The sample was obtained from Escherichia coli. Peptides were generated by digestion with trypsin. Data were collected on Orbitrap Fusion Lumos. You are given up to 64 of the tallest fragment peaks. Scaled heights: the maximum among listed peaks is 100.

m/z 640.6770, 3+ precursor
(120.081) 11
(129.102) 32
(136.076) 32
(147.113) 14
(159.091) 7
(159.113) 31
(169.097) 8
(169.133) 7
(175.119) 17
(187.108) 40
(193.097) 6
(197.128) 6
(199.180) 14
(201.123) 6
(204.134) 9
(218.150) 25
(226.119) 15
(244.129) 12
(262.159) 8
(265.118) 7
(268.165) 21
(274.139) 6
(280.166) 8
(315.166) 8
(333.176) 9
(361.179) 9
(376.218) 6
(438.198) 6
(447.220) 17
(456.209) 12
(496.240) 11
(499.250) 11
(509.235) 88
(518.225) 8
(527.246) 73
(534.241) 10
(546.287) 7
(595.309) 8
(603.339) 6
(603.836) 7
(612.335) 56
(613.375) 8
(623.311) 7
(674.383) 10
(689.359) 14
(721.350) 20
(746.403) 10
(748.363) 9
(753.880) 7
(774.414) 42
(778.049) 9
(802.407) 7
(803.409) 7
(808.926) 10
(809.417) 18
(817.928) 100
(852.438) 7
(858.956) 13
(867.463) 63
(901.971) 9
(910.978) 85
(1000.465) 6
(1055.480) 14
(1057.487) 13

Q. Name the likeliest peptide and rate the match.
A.
- VSVSGLGDRFIDKVNDAK (prob. 99%)

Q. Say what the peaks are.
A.
147.113 y1
218.150 y2
333.176 y3
447.220 y4
546.287 y5
674.383 y6
603.339 y10 2+
689.359 y12 2+
774.414 y14 2+
817.928 y15 2+
867.463 y16 2+
910.978 y17 2+
187.108 b2
129.102 y1-H2O
201.123 y2-NH3
315.166 y3-H2O
808.926 y15-H2O 2+
809.417 y15-NH3 2+
858.956 y16-NH3 2+
901.971 y17-H2O 2+
169.097 b2-H2O
268.165 b3-H2O
159.113 a2
244.129 internal DK
274.139 internal SVS
120.081 immonium F
603.836 y10 2+ M+1

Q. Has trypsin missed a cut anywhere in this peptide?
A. 2 found, after R9 and K13.